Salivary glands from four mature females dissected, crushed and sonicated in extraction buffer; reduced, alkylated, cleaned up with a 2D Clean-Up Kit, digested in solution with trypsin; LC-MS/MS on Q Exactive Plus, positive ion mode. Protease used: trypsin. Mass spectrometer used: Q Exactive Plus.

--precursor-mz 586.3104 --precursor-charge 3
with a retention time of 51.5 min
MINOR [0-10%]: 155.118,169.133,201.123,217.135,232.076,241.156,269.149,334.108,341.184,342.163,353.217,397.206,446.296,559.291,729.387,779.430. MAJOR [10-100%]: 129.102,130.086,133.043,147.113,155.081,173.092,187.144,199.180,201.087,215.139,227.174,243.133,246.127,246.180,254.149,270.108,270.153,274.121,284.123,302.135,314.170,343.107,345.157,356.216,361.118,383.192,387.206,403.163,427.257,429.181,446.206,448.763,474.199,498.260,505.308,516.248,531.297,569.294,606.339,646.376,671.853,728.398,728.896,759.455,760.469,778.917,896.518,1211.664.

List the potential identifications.
1. AETLMSDIHLAESLVK (confidence 0.99)

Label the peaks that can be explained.
129.102  y1-H2O
130.086  y1-NH3
147.113  y1
173.092  a2
201.087  b2
201.123  internal-SL
215.139  y4-NH3(2+)
246.180  y2
284.123  b3-H2O
302.135  b3
314.170  internal-LAE
334.108  internal-MSD
397.206  b4-H2O
446.296  y4
448.763  y8(2+)
505.308  y9(2+)
606.339  y11(2+)
646.376  y6
671.853  y12(2+)
728.398  y13(2+)
728.896  y13(2+) M+1
759.455  y7
778.917  y14(2+)
896.518  y8
1211.664  y11

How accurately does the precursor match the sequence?
Expected m/z 586.3098; deviation +1.0 ppm.

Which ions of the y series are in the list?
y1, y2, y4, y6, y7, y8, y9, y11, y12, y13 and y14.